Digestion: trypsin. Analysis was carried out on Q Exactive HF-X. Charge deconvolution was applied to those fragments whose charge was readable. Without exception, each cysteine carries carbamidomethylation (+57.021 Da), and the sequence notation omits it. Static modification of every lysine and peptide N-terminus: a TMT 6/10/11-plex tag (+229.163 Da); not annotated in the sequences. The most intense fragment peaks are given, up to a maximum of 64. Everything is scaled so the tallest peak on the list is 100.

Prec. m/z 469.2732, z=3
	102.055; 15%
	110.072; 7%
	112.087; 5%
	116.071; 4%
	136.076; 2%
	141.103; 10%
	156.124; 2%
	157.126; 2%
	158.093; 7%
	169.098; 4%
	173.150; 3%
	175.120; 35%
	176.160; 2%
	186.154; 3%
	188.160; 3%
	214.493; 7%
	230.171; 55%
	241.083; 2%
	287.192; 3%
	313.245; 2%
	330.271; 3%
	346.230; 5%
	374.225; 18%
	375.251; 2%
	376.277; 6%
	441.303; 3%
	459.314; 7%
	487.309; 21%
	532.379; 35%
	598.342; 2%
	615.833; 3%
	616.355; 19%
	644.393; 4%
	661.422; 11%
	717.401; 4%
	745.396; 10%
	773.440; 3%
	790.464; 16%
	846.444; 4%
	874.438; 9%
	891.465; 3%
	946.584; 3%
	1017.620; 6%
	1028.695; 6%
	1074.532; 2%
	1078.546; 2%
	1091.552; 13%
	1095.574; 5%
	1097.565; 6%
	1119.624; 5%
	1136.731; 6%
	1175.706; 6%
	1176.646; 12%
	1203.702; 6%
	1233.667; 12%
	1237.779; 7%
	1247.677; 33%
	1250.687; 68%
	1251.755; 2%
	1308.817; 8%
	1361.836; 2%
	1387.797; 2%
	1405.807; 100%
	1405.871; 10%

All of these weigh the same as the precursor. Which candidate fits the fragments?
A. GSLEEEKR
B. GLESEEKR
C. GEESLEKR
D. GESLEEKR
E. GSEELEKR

A
Match counts for b and y ions: 11 for A, 9 for B, 8 for C, 9 for D and 9 for E.

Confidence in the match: 99%
Fragment ions: 102.055 immonium E, 112.087 immonium R-17, 158.093 y1-17, 175.120 y1, 230.171 intact tag, 287.192 b1, 346.230 a2, 374.225 b2, 459.314 a3, 487.309 b3, 532.379 y2, 598.342 b4-18, 616.355 b4, 644.393 y3-17, 661.422 y3, 717.401 a5, 745.396 b5, 773.440 y4-17, 790.464 y4, 846.444 a6, 874.438 b6, 1119.624 y7, 1405.807 parent